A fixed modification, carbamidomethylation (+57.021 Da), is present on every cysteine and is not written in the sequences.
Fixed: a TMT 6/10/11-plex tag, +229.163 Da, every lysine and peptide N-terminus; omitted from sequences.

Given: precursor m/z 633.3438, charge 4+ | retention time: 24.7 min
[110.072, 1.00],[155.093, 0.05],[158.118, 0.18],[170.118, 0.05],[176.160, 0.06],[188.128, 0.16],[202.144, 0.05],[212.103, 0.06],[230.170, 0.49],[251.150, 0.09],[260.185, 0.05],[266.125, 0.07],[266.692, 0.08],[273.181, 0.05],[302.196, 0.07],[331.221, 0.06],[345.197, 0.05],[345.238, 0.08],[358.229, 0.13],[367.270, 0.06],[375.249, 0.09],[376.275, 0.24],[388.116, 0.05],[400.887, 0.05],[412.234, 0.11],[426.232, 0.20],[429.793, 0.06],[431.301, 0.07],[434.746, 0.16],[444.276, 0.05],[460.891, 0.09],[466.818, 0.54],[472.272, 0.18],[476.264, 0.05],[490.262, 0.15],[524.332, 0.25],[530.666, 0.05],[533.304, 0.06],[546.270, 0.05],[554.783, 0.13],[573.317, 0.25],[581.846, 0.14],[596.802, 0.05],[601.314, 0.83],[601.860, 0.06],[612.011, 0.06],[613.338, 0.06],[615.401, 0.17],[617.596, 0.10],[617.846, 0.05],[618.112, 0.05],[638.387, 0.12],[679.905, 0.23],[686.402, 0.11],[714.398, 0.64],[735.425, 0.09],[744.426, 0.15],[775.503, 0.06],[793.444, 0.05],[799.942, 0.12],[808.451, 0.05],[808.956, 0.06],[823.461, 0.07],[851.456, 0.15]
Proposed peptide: QNELHQEM[Oxidation]LDDAQKK
Certainty: almost certain, 99%
Formula: C99[13C]12H183N26[15N]3O35S
Theoretical neutral mass: 2529.3466 Da
Error: -0.2 ppm
Explained intensity: 65%
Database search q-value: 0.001
Protein match: Thyroid hormone receptor interactor 11 (Trip11, B2RY51)
Protein's organism: Mus musculus
Stretches of unproven order: none
Peak labels: imm(H) at 110.07; tag ion at 230.17; internal LH at 251.15; internal HQ at 266.13; b1 at 358.23; y2^2 at 367.27; y1 at 376.28; b5^2 at 426.23; y3^2 at 431.30; a2 at 444.28; y4^2 at 466.82; b2 at 472.27; b6^2 at 490.26; y5^2 at 524.33; b7-NH3^2 at 546.27; b7^2 at 554.78; a3 at 573.32; y6^2 at 581.85; b3 at 601.31; y7^2 at 638.39; a4 at 686.40; b4 at 714.40; a5 at 823.46; b5 at 851.46

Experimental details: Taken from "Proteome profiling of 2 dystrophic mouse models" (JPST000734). Sample origin: Mus musculus. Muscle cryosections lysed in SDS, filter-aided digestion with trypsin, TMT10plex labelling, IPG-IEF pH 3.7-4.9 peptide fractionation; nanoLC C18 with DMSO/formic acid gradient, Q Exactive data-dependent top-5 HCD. Conditions of this sample: strain: C57BL/6 background; material: tibialis anterior muscle; health: mixed: healthy and Duchenne muscular dystrophy models; multiplexed genotypes: wild type, mdx, mdx52 (3 mice each); fraction: IEF fraction 64. Digestion was done with trypsin. Spectra were recorded on Q Exactive using HCD fragmentation.